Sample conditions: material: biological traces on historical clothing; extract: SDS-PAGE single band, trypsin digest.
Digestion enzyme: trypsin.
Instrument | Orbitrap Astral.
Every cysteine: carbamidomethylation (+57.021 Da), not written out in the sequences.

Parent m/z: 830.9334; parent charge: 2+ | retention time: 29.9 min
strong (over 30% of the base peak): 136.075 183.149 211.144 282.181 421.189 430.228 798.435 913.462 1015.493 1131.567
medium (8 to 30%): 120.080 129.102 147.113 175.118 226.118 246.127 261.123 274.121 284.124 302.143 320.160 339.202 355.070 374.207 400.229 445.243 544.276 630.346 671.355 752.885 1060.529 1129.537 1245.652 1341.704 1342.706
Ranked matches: {"GVYPIAFDPASLPADK": 0.99}
Monoisotopic mass: 1659.8508 Da
Share of listed intensity explained: 74%
Bond coverage: 9 of 15
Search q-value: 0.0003
Order taken from the database: G1-V2, P4-I5, P9-A10, S11-L12, P13-D15
Assignments: immonium Y at 136.08, y4 at 430.23, int. PI-CO at 183.15, y8 at 798.44, y11 at 1131.57, int. PIA at 282.18, int. PI at 211.14, y9 at 913.46, y13+i at 1342.71, a2 at 129.10, immonium F at 120.08, int. PIAFD at 544.28, y10 at 1060.53, int. YP at 261.12, y13 at 1341.70, y6 at 630.35, y1 at 147.11, int. YPI at 374.21, b3 at 320.16, y14²⁺ at 752.89, y13²⁺ at 671.36, int. YPIA at 445.24, int. DPA at 284.12
Likely interfering peptide: CLFINPEQFNPAGR, charge 2, m/z 831.91; its peaks: y1 at 175.12, b2 at 274.12, y4 at 400.23, b3 at 421.19, y9 at 1015.49, y10 at 1129.54